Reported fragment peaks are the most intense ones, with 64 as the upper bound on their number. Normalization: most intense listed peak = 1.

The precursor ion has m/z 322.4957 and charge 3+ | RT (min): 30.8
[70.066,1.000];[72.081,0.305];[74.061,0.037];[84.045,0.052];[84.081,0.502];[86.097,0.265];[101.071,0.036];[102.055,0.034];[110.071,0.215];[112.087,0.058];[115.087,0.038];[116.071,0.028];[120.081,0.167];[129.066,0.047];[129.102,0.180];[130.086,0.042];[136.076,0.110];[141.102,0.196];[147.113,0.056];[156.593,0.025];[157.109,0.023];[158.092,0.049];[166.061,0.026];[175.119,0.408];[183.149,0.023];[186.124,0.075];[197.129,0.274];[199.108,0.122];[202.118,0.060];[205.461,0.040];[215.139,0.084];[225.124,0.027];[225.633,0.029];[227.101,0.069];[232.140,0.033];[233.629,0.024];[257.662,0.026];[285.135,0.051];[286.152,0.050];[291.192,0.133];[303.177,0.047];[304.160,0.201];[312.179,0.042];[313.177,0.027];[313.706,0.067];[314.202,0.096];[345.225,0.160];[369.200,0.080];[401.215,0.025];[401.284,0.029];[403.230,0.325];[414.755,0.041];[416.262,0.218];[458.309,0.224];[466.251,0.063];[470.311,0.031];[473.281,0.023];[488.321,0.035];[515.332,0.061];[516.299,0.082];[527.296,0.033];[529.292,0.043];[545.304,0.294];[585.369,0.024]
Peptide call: FHNTPGHR
ID confidence: tentative, 60%
Precursor neutral mass: 964.465 Da
Fragment assignments: imm P 70.066, imm T 74.061, imm H 110.071, imm R-NH3 112.087, imm F 120.081, y2++ 156.593, y1-H2O 157.109, y1-NH3 158.092, y1 175.119, y4++ 233.629, b2 285.135, y2 312.179, y3 369.200, y4 466.251

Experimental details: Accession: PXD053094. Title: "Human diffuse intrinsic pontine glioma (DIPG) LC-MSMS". The origin of the sample is Homo sapiens. Conditions of this sample: material: anti-Flag immunoprecipitate from whole-cell lysate; extract: Flag affinity pull-down, SDS-PAGE gel bands. For digestion, trypsin was used. The measurements used Q Exactive HF as the mass spectrometer and HCD for fragmentation.